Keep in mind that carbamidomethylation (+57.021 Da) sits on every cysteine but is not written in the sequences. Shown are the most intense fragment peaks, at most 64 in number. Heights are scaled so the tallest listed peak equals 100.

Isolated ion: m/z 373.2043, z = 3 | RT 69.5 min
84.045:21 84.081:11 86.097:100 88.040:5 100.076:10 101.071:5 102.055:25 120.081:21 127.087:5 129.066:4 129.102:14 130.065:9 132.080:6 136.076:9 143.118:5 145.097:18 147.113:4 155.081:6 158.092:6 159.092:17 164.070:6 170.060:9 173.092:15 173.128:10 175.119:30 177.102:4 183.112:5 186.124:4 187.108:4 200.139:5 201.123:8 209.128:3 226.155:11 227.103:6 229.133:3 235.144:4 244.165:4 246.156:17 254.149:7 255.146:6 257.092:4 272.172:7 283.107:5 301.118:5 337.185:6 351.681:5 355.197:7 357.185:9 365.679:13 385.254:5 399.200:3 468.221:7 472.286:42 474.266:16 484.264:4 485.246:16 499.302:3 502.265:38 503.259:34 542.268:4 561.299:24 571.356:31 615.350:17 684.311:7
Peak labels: 84.045 -> imm. E-H2O; 84.081 -> imm. K-NH3; 86.097 -> imm. L/I; 101.071 -> imm. Q; 102.055 -> imm. E; 120.081 -> imm. F; 158.092 -> y1-NH3+; 175.119 -> y1+; 209.128 -> b2-NH3+; 226.155 -> b2+; 227.103 -> internal PE; 246.156 -> y2+; 337.185 -> b3-H2O+; 355.197 -> b3+; 357.185 -> y3-NH3+; 485.246 -> y4-H2O+; 502.265 -> b4+; 503.259 -> y4+; 615.350 -> b5+
Best candidate: KPEFLEQAR (confidence 99%)
PTMs: none
Calculated monoisotopic mass: 1116.5928 Da
Precursor mass error: -1.5 ppm
Backbone bonds with an ion: 6 of 8
Precursor neutral mass: 1116.591 Da

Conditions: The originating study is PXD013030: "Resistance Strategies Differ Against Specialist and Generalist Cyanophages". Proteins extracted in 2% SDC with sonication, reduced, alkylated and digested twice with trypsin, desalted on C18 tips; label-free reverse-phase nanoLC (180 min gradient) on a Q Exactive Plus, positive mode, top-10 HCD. Sample conditions: organism: Synechococcus; treatment: cyanophage infection. enzyme=trypsin. Fragmentation used: HCD.